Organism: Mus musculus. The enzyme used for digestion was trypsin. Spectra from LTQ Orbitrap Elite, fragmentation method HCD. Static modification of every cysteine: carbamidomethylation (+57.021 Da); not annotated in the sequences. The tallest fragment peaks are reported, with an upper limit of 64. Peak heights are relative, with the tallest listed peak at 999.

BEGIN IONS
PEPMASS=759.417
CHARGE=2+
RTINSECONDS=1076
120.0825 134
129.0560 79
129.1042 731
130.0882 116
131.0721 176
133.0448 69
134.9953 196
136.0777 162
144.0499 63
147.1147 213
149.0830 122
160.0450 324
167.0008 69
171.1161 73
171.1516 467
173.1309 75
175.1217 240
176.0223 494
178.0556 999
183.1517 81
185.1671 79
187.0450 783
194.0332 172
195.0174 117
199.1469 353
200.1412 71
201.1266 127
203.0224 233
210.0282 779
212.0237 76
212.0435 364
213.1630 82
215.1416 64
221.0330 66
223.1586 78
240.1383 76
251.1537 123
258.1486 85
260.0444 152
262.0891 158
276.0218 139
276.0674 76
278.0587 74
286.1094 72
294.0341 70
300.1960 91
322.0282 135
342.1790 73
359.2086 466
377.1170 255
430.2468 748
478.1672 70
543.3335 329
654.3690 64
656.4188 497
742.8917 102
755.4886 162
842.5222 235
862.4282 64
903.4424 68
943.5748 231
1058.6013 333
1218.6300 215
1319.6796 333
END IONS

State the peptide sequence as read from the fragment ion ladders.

Neutral mass 1516.819 Da (precursor m/z 759.417, 2+).

The y series is read from the C-terminus and starts from water plus a proton (19.018):
y1 175.1217: +156.1039 = R
y3 359.2086: +184.0869 = possibly P + S (order not shown)
y4 430.2468: +71.0382 = A
y5 543.3335: +113.0867 = L/I
y6 656.4188: +113.0853 = L/I
y7 755.4886: +99.0698 = V
y8 842.5222: +87.0336 = S
y9 943.5748: +101.0526 = T
y10 1058.6013: +115.0265 = D
y11 1218.6300: +160.0287 = C(+57.02)
y12 1319.6796: +101.0496 = T
The gap from the last y ion to the whole peptide (MH+) is 198.15, which corresponds to perhaps V + V

Stepping through the b ions from the N-terminus, beginning from a proton (1.007):
b2 199.1469: +198.1396 = perhaps V + V
b3 300.1960: +101.0491 = T

Together the steps give {198.1396}TCDTSVLLA{184.0869}R, with each open stretch written as its mass. L = Leu or Ile.

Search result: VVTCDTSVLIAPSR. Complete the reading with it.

VV accounts for the 198.1396 gap (calc. 198.137).
PS accounts for the 184.0869 gap (calc. 184.085).
Whole peptide: calculated 1516.792 Da, measured 1516.819.

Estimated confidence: 90%
Interpreted peaks: Imm-C(cam) at 133.0448, a2 at 171.1516, y1 at 175.1217, b2 at 199.1469, b3 at 300.1960, y3-NH3 at 342.1790, y3 at 359.2086, TCD internal at 377.1170, y4 at 430.2468, TCDT internal at 478.1672, y5 at 543.3335, y6 at 656.4188, y7 at 755.4886, y8 at 842.5222, y9 at 943.5748, y10 at 1058.6013, y11 at 1218.6300, y12 at 1319.6796